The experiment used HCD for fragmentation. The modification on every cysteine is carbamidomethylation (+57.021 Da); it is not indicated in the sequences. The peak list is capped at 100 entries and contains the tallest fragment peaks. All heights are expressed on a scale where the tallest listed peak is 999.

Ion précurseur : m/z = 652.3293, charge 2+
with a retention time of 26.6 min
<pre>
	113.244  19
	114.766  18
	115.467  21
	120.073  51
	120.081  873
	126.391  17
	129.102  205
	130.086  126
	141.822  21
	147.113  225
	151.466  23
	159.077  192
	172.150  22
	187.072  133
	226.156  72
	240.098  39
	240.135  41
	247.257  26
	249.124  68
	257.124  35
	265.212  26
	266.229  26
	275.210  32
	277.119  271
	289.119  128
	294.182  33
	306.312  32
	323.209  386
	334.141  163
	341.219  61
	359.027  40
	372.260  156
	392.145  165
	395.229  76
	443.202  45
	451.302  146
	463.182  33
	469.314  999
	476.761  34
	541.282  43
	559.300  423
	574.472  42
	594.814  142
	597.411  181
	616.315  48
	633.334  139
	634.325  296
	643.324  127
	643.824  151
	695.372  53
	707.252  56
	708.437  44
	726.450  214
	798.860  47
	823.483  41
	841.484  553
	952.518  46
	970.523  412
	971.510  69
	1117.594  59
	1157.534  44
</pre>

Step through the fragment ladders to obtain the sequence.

The precursor's neutral mass is 1302.644 Da, given m/z 652.3293 and charge 2+.

y ladder from the C-terminus, baseline water + proton = 19.018:
y1 147.113: +128.095 = K
y2 275.210: +128.097 = K
y3 372.260: +97.050 = P
y4 469.314: +97.054 = P
y5 597.411: +128.097 = K
y6 726.450: +129.039 = E
y7 841.484: +115.034 = D
y8 970.523: +129.039 = E
y9 1117.594: +147.071 = F
Mass difference, last y ion to MH+: 186.06 = a gap that may be A + D, or E + G (this step gives no order)

Here is the b series, read from the N-terminus and starting from a proton (1.007):
b 187.072: +186.065 = a gap that may be W, or A + D, or E + G (this step gives no order)
b 334.141: +147.069 = F
b 463.182: +129.041 = E
b 707.252: +244.070 = a gap that may be D + E, or M(+15.99) + P (this step gives no order)
b 1157.534: +450.282 = residues not identified by this step
MH+ minus water minus the last b ion: 128.11 = K

The steps fix [gap 186.065]FEDEKPPKK, where a mass stands for residues that they leave open.

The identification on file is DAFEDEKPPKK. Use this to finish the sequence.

186.065: DA, 186.064 by calculation
Total: 1302.646 Da calculated, 1302.644 Da from the precursor.

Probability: 0.99
Assigned peaks:
y1 +K	147.11
y2 +K	275.21
y3 +P	372.26
y4 +P	469.31
y5 +K	597.41
y6 +E	726.45
y7 +D	841.48
y8 +E	970.52
y9 +F	1117.59
y9(2+)	559.30
y10(2+) +A	594.81
b2 +DA	187.07
b3 +F	334.14
b4 +E	463.18
b6 +DE	707.25
b10	1157.53
y1-18	129.10
y1-17	130.09
y4-18	451.30
y6-18	708.44
y7-18	823.48
y8-18	952.52
y8-18(2+)	476.76
a2	159.08
prec-18(2+)	643.32
prec-17(2+)	643.82
KP internal	226.16
FE-28 internal	249.12
FE internal	277.12
KPP internal	323.21
FED internal	392.15
immonium F	120.08